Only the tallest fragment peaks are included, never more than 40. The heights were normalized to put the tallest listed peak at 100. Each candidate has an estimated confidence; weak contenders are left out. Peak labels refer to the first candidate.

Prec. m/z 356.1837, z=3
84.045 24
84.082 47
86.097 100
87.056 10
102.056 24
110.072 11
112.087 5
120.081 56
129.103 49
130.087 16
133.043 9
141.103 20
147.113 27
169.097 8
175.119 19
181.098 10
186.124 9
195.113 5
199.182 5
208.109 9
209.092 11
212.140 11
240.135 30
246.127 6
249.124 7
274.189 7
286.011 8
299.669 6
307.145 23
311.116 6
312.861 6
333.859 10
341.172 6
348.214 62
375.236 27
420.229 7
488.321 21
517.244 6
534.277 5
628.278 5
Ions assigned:
y1 +K	147.11
y2 +C[Carbamidomethyl]	307.15
y3 +L	420.23
y4 +N	534.28
y1-H2O	129.10
y1-NH3	130.09
y4-NH3	517.24
b2-NH3	240.14
E-H2O immonium	84.05
K-NH3 immonium	84.08
L/I immonium	86.10
N immonium	87.06
E immonium	102.06
F immonium	120.08
C(cam) immonium	133.04
Sequences that fit:
* [Carbamidomethyl]-AKFENLC[Carbamidomethyl]K	leaning
Measured neutral mass: 1065.529 Da

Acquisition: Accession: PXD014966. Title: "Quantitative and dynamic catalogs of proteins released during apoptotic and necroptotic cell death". Sample: Homo sapiens. Experimental condition: time: 7 h; method: label-free. The protease used was trypsin. Note that fragmentation was by HCD.